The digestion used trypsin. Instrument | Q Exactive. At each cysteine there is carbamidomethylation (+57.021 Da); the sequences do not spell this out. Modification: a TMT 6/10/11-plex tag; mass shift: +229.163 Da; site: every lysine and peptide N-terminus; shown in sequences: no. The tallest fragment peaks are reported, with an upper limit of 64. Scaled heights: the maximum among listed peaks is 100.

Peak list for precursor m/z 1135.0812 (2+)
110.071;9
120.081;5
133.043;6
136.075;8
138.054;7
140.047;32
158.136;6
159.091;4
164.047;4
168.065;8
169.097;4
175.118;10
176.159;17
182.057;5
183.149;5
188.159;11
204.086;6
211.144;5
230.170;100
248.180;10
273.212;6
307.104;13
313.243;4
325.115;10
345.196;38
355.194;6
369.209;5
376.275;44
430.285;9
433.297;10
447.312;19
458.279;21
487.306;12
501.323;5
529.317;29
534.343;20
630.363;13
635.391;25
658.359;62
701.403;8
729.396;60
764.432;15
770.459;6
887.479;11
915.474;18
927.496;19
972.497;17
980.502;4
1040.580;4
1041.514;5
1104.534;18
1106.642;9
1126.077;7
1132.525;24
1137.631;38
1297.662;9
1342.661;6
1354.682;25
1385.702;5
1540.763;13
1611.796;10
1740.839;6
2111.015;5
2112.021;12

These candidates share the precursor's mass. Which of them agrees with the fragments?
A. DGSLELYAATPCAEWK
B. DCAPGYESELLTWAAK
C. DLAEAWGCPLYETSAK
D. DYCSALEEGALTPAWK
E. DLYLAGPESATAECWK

Choose C, DLAEAWGCPLYETSAK. The counts of b and y ions that match are 2 for A, 3 for B, 22 for C, 2 for D and 3 for E.

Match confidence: firm
Ions assigned: 376.275 -> y1 | 447.312 -> y2 | 534.343 -> y3 | 635.391 -> y4 | 764.432 -> y5 | 927.496 -> y6 | 1040.580 -> y7 | 1137.631 -> y8 | 1297.662 -> y9 | 1354.682 -> y10 | 1540.763 -> y11 | 1611.796 -> y12 | 1740.839 -> y13 | 345.196 -> b1 | 458.279 -> b2 | 529.317 -> b3 | 658.359 -> b4 | 729.396 -> b5 | 915.474 -> b6 | 972.497 -> b7 | 1132.525 -> b8 | 1342.661 -> b10 | 430.285 -> a2 | 501.323 -> a3 | 630.363 -> a4 | 701.403 -> a5 | 887.479 -> a6 | 1104.534 -> a8 | 1126.077 -> precursor-H2O++ | 183.149 -> int. PL-CO | 211.144 -> int. PL | 133.043 -> Imm-C(cam) | 136.075 -> Imm-Y | 159.091 -> Imm-W | 230.170 -> intact tag